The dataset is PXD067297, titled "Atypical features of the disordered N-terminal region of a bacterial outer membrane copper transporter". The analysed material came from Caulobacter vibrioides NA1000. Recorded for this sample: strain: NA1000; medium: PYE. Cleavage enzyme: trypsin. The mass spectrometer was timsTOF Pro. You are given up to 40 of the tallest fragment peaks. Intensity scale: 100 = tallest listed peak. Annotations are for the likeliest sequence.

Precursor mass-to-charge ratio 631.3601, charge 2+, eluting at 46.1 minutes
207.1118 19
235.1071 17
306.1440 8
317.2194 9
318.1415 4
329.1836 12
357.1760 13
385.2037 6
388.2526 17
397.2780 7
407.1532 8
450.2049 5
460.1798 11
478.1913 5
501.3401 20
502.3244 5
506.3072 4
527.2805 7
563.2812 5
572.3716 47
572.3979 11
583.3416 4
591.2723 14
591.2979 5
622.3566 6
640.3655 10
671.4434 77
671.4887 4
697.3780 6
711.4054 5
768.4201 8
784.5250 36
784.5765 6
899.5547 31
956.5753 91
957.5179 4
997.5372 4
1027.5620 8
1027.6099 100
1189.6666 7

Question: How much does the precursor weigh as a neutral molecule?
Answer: 1260.706 Da [(m/z − 1.00728) × 2].

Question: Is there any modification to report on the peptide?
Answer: Modifications to report: none.

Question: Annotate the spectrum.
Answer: 317.2194 [y3 +GLK], 388.2526 [y4 +A], 501.3401 [y5 +L], 572.3716 [y6 +A], 671.4434 [y7 +V], 784.5250 [y8 +I], 899.5547 [y9 +D], 956.5753 [y10 +G], 1027.6099 [y11 +A], 235.1071 [b2 +AY], 306.1440 [b3 +A], 478.1913 [b5 +GD], 591.2723 [b6 +I], 460.1798 [b5-H2O], 207.1118 [a2], 563.2812 [a6], 622.3566 [precursor-H2O++], 357.1760 [int. AGDI], 397.2780 [int. IVAL], 407.1532 [int. YAGD]

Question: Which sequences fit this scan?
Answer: AYAGDIVALAGLK, 0.99